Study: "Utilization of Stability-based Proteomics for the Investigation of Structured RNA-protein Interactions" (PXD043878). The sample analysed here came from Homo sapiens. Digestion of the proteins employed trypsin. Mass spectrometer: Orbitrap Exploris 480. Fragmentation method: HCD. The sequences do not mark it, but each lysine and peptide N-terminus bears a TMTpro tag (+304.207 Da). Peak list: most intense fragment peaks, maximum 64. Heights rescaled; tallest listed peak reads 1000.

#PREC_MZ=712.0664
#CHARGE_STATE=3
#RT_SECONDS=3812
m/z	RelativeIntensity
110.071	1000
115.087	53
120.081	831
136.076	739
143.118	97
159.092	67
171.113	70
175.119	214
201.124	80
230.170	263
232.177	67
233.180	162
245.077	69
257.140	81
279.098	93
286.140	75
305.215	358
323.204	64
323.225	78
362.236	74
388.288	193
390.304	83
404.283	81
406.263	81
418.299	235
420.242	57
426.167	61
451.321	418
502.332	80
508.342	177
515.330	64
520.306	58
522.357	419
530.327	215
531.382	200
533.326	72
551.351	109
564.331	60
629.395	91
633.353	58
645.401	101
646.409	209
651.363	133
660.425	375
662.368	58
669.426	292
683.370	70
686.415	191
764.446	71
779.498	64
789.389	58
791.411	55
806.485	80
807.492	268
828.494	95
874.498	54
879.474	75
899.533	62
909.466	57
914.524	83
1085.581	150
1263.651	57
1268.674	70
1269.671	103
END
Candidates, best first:
1. LLEFYDATAHFAK	99%
Modified residues: only the fixed ones | Formula: C89[13C]14H154N18[15N]4O26 | Precursor mass error: +0.8 ppm | Intensity explained: 56% | Cleavages seen: 9 of 12 | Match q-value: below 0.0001 | Source protein: Conserved oligomeric Golgi complex subunit 7 (COG7, P83436) | Location: 314-326 | Neutral mass: 2133.177 Da
Fragment annotation:
451.321 → y1
522.357 → y2
669.426 → y3
806.485 → y4
418.299 → b1
531.382 → b2
660.425 → b3
807.492 → b4
1085.581 → b6
390.304 → a1
779.498 → a4
279.098 → internal YD
426.167 → internal FYD
110.071 → immonium H
120.081 → immonium F
136.076 → immonium Y
305.215 → intact tag